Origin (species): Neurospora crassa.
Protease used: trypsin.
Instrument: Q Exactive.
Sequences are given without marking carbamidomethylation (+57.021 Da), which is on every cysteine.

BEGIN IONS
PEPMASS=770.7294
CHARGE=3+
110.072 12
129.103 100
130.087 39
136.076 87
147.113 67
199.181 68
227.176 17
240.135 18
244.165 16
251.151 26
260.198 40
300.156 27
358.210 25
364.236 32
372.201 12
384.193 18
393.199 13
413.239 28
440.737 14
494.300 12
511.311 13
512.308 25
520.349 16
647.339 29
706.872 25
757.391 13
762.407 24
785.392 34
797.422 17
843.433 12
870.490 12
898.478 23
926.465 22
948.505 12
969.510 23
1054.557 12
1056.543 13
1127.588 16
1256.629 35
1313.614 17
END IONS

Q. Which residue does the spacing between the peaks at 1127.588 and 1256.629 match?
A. The residue matching the gap of 129.041 is glutamate (E), residue mass 129.043.

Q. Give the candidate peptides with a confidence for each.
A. QSRPQSTIASAEKETAMAYIK (almost certain)

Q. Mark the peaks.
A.
ion	m/z
y1	147.11
y2	260.20
y4	494.30
y7	797.42
y8	926.47
y9	1054.56
y13++	706.87
b3	372.20
b7	785.39
b7++	393.20
b8	898.48
b9	969.51
b10	1056.54
b11	1127.59
b12	1256.63
b14++	757.39
b16++	843.43
y1-H2O	129.10
y1-NH3	130.09
b7-H2O++	384.19
b8-H2O++	440.74
imm(Y)	136.08

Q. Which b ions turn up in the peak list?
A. b3, b7, b8, b9, b10, b11, b12, b14 and b16.

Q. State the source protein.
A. NTF2 and RRM domain-containing protein (NCU07574, Q7S118), residues 377 to 397.

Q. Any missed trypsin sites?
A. The number of missed sites is 1: after K13.

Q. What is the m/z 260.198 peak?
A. m/z 260.198 represents y2, namely the last 2 residues (IK), charge 1+.